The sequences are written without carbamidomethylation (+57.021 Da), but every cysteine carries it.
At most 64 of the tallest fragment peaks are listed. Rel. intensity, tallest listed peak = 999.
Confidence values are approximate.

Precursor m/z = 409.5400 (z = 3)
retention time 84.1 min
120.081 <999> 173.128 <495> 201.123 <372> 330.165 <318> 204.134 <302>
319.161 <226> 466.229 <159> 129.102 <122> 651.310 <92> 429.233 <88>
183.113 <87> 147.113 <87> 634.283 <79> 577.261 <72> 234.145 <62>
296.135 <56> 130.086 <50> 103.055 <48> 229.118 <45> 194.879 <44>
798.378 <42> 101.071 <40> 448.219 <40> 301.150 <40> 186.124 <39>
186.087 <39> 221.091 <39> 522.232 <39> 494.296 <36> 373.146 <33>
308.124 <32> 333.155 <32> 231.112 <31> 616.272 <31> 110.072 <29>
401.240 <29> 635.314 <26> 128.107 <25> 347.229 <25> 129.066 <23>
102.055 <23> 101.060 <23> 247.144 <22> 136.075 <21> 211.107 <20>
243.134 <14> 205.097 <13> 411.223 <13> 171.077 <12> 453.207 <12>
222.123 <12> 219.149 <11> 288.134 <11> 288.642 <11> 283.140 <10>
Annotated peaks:
ion	m/z
y1 +K	147.113
y2 +G	204.134
y3 +N[Deamidated]	319.161
y4 +F	466.229
y6 +GQ	651.310
y7 +F	798.378
b2 +SI	201.123
b3 +E	330.165
b4 +V	429.233
y1-H2O	129.102
y1-NH3	130.086
y2-H2O	186.124
y3-H2O	301.150
y4-H2O	448.219
y5-NH3	577.261
y6-NH3	634.283
b2-H2O	183.113
b4-H2O	411.223
a2	173.128
a4	401.240
int(GQ)	186.087
int(FG)	205.097
int(EV-H2O)	211.107
int(VF-CO)	219.149
int(EV)	229.118
int(IE)	243.134
int(VF)	247.144
int(FGQ)	333.155
Q immonium	101.071
E immonium	102.055
F immonium	120.081
Ranked matches:
* SIEVFGQFN[Deamidated]GK 99%
Modifications: deamidation on N9
Chemical formula: C56H83N13O18
Matched intensity: 85%
Bonds covered: 8 of 10
Source protein: Complement component C9 (C9, P02748)
Location: 66-76
Neutral mass: 1225.598 Da
Order not fixed by the main ion series: S1-I2, G6-Q7

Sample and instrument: Species sampled: Homo sapiens. Experimental condition: extract: depleted plasma, basic reversed-phase peptide fraction; fraction: 8. Enzyme: trypsin. Precursors were fragmented using HCD.